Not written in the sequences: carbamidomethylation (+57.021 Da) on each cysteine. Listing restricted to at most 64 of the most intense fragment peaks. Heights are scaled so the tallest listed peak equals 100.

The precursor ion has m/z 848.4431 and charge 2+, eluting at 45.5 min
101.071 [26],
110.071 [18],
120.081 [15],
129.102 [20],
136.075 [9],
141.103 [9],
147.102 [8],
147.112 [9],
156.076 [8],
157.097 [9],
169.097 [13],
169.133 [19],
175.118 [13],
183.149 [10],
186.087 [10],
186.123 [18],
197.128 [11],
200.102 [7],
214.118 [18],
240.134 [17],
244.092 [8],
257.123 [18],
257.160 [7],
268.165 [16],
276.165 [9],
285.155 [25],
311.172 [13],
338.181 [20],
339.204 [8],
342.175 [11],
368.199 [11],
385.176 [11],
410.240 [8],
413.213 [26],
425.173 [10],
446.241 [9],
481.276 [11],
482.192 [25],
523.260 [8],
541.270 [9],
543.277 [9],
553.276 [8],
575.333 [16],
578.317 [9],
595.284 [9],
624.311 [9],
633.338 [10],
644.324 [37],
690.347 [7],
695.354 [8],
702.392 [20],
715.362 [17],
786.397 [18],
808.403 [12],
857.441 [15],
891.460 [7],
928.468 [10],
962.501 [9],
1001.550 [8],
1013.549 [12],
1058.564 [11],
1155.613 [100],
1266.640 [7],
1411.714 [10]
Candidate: GVQGAQPGPTLDWITR - favoured, 70%; GVQGAQPGPTLDWLTR - outside chance, 30%
The I/L forms fit the peaks equally well.
Neutral mass: 1694.872 Da
Peak identities, taking the likeliest candidate:
1155.613  y10
101.071  immonium Q
413.213  b5
285.155  b3
129.102  a2
257.123  internal QGA
575.333  y4
175.118  y1
1058.564  y9
342.175  b4
1411.714  y13
633.338  y11-H2O 2+
578.317  y10 2+
541.270  b6
157.097  b2
276.165  y2
1001.550  y8
695.354  b8
523.260  b6-H2O
1266.640  y11-NH3
257.160  a3
690.347  y5
Another precursor seems to contribute: NVTDLIM(+15.99)NVGAGGGGGAPVAAAAPAAGGGAAAAAPAAEEK (4+, m/z 848.17): y1 147.112, b2 214.118, b5 543.277, y6 644.324, y7 715.362, y8 786.397, y10 928.468

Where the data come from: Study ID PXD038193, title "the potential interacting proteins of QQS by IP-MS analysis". Species sampled: Arabidopsis thaliana. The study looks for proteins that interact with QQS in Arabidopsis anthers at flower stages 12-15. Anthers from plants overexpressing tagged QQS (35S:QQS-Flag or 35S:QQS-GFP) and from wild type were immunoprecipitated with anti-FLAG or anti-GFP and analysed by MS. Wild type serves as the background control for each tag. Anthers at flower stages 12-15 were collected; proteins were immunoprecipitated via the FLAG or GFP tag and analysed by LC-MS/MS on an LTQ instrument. Conditions of this sample: material: anthers; time: flower stage 12-15; genotype: QQS overexpression (35S:QQS-GFP); extract: anti-GFP immunoprecipitation. Proteins were subjected to digestion with trypsin. The fragmentation method was HCD, and the measurements were made on LTQ.